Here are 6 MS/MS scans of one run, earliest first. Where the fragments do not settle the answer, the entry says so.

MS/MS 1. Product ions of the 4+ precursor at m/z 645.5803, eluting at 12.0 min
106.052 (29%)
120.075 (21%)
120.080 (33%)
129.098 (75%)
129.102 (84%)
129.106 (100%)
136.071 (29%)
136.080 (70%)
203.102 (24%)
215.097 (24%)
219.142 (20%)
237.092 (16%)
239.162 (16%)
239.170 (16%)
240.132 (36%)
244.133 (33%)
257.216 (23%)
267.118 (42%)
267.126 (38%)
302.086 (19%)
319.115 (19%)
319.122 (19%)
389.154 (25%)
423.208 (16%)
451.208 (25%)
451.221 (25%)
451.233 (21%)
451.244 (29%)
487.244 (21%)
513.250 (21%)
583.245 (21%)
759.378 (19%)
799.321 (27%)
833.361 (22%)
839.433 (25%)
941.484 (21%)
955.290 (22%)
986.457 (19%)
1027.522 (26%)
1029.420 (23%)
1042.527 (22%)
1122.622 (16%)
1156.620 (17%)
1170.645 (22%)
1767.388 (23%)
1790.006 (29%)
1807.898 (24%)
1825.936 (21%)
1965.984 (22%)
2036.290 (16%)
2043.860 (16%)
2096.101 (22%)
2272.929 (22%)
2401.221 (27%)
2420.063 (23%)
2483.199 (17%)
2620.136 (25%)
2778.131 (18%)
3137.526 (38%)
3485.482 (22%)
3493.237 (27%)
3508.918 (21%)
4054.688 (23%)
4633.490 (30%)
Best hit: no reliable match
Neutral mass: 2578.292 Da

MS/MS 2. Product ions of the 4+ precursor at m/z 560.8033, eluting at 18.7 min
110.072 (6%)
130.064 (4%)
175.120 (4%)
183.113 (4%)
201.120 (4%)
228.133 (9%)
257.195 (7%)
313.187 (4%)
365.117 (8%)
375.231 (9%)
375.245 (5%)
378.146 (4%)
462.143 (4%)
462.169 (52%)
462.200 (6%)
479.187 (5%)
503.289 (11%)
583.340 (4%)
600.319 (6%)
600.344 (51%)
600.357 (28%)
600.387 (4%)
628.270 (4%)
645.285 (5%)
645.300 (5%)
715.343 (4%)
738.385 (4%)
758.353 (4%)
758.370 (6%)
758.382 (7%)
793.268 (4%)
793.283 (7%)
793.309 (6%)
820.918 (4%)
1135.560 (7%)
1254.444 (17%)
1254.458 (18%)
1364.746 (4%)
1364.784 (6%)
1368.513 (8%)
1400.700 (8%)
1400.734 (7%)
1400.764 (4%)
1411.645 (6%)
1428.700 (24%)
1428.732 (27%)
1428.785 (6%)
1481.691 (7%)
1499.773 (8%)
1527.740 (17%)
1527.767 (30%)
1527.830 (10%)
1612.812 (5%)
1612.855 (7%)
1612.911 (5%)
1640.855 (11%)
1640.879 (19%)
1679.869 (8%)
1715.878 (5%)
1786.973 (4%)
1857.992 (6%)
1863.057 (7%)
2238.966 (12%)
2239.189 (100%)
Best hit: [Gln->pyro-Glu]-QEHTYRVVRFEVIPQSIR (confidence 90%)
Calculated mass: 2239.1862 Da; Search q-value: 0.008; Neutral mass: 2239.184 Da
Ion assignments:
  110.072 imm H
  175.120 y1
  375.231 y3
  378.146 b3
  462.169 b4-NH3
  479.187 b4
  503.289 y4
  600.344 y5
  820.918 b13++
  1135.560 b9-NH3
  1400.700 a11
  1428.700 b11
  1499.773 a12
  1527.767 b12
  1612.855 a13
  1640.855 b13
  1863.057 y15

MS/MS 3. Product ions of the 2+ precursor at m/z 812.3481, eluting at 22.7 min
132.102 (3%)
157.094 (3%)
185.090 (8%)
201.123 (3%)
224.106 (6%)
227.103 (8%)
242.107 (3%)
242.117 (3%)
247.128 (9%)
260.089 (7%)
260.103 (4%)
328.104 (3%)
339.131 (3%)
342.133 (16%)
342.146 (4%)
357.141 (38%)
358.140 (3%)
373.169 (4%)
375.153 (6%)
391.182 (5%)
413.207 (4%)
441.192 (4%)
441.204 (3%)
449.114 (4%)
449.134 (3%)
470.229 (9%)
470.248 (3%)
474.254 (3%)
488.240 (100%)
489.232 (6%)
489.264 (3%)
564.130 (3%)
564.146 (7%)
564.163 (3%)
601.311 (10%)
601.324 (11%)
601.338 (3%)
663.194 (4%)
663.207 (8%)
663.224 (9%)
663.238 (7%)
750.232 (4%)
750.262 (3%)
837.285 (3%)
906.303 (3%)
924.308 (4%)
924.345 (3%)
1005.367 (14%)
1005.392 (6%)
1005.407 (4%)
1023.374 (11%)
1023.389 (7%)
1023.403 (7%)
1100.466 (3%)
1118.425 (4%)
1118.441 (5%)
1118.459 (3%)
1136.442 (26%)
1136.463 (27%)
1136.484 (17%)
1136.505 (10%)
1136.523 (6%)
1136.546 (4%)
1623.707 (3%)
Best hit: not identified
Neutral mass: 1622.682 Da

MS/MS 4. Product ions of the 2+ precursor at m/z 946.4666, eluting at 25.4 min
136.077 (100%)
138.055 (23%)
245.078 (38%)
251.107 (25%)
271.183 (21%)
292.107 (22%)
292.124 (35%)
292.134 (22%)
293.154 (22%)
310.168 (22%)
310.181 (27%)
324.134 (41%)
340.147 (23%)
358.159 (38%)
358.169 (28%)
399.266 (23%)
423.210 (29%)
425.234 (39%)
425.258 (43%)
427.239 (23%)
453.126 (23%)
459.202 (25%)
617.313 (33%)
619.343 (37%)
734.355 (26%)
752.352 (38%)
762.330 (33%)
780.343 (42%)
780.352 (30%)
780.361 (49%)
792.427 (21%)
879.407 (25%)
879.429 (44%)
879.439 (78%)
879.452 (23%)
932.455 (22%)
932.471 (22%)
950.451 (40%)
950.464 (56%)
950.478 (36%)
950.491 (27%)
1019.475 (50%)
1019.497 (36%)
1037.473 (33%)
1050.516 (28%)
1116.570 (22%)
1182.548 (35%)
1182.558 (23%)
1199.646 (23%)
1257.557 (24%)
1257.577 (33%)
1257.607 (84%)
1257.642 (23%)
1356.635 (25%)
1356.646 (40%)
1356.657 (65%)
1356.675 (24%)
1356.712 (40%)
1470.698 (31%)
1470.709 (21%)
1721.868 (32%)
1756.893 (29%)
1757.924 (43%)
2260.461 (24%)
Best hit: unknown
Neutral mass: 1890.919 Da

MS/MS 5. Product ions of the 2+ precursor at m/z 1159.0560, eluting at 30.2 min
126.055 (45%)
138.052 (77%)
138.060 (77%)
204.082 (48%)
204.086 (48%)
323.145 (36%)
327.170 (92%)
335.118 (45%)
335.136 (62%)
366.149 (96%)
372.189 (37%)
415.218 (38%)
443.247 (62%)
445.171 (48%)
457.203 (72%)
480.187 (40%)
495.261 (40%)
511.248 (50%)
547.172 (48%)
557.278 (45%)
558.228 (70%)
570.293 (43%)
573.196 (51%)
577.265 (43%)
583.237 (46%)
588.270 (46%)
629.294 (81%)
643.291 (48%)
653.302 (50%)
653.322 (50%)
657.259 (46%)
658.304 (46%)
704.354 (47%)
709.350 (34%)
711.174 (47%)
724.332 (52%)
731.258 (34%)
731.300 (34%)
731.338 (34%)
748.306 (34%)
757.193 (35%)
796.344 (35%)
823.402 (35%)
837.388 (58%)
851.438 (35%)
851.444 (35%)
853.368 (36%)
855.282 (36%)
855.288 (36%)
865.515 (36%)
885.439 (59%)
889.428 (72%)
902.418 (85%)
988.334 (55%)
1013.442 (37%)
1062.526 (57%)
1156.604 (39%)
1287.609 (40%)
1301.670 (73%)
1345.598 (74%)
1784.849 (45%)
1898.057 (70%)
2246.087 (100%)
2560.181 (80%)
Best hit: no reliable match
Neutral mass: 2316.097 Da

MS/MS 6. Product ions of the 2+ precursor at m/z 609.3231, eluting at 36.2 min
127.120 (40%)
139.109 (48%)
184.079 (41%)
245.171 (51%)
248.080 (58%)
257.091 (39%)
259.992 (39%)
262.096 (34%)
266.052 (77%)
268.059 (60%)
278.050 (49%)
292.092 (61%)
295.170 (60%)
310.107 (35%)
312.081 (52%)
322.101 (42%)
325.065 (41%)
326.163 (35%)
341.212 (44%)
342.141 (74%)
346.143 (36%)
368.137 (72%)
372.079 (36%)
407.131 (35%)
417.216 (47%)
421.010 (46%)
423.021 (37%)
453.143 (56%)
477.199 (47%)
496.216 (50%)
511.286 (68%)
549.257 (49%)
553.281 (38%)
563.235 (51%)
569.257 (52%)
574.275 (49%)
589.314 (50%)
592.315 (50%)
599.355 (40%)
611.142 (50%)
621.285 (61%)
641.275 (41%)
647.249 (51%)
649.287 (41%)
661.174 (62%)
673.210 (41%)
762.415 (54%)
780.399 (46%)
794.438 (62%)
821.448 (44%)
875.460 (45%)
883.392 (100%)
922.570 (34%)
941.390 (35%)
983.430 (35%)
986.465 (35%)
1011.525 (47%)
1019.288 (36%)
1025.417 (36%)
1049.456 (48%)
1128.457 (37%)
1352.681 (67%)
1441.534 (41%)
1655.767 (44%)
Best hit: no reliable match
Neutral mass: 1216.632 Da

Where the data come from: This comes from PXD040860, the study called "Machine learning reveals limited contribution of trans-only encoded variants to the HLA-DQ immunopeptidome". Sample from Homo sapiens. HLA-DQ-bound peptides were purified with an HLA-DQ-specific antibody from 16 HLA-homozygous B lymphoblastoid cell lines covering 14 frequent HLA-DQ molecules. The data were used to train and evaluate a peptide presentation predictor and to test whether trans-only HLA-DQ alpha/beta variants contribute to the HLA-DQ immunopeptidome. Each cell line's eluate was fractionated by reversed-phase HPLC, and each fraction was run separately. The sample: run type: fraction series; strain: IHW09090; material: HLA-homozygous B lymphoblastoid cells; medium: RPMI with 15% fetal bovine serum and sodium pyruvate; extract: HLA-DQ-bound peptides (SPVL3 antibody affinity eluate); fraction: RP-HPLC fraction 22. Which protease was used? None; the peptides were measured undigested. MS/MS acquired on TripleTOF 5600.